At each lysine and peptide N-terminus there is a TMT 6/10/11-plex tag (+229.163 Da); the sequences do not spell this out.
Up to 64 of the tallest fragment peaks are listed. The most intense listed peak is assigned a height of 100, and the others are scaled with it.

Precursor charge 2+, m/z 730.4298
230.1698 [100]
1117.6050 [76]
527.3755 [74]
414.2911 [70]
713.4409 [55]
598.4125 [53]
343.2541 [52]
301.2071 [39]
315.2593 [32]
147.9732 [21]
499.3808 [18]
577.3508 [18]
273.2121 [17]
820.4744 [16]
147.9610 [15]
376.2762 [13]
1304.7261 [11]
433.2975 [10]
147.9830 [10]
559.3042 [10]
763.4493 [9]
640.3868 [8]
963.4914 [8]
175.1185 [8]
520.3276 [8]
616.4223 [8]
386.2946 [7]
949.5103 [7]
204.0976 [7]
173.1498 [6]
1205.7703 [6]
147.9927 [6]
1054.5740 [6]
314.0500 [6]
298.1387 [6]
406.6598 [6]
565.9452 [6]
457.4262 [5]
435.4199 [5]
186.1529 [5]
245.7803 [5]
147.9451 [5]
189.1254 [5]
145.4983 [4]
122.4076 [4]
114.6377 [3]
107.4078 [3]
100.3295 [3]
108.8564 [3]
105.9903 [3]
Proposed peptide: LPAEGSVGSGK
Match probability: 0.98
Not ruled out: none close
Modified residues: only the fixed ones; Monoisotopic mass: 1458.8448 Da; Error: +0.2 ppm; Explained intensity: 41%; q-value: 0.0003; Neutral mass: 1458.845 Da; Residues the ladder does not order: P2-A3, S6-V7
Assigned peaks:
y1 376.2762
y2 433.2975
y3 520.3276
y4 577.3508
y6 763.4493
y7 820.4744
y8 949.5103
y10 1117.6050
y10^2+ 559.3042
b1 343.2541
b4 640.3868
a1 315.2593
internal-PAE 298.1387
cleaved tag 230.1698

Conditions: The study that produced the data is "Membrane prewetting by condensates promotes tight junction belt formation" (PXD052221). In terms of species, the sample is from Canis lupus familiaris. The sample: strain: MDCK-II. Peptides were generated by digestion with trypsin. Measured on Orbitrap Fusion Lumos.